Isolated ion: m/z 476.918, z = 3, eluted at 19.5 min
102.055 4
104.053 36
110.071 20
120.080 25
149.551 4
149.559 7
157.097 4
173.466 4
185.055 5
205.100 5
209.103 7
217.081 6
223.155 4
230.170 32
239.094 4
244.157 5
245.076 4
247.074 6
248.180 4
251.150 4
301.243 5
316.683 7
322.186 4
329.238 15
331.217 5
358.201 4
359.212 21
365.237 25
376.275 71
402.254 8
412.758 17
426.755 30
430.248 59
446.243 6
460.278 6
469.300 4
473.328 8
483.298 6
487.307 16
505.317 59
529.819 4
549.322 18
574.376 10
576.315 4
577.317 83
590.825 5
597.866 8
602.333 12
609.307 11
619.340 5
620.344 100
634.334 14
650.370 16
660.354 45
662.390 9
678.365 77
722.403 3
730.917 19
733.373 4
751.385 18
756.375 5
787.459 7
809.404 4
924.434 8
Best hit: (tmt)-EAFTMDEK(tmt)
Estimated confidence: 99%
Elemental formula: C57[13C]8H103N11[15N]2O20S; Calculated monoisotopic mass: 1427.7372 Da; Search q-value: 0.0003; Protein: Valine--tRNA ligase, mitochondrial (CTHT_0011860, G0S102); Order not shown by the fragments: none
Interpreted peaks: [(102.055, "immonium E"), (104.053, "immonium M"), (120.080, "immonium F"), (217.081, "int(DE-CO)"), (230.170, "whole tag"), (244.157, "y2-H2O 2+"), (245.076, "int(DE)"), (247.074, "int(MD)"), (331.217, "a1"), (359.212, "b1"), (376.275, "y1"), (402.254, "a2"), (430.248, "b2"), (487.307, "y2-H2O"), (505.317, "y2"), (549.322, "a3"), (577.317, "b3"), (602.333, "y3-H2O"), (620.344, "y3"), (650.370, "a4"), (660.354, "b4-H2O"), (678.365, "b4"), (733.373, "y4-H2O"), (751.385, "y4"), (809.404, "b5"), (924.434, "b6")]

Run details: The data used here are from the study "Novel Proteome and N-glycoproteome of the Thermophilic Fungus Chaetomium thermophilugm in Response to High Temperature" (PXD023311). Taxon: Thermochaetoides thermophila. Experimental condition: strain: CGMCC 3.17990; material: mycelium; medium: CCM medium; time: 3 days growth; temperature: 30, 50 and 55 °C mixed in one TMT set; fraction: 6. The proteins were cleaved with trypsin. Precursors were fragmented using HCD; instrument: Q Exactive Plus.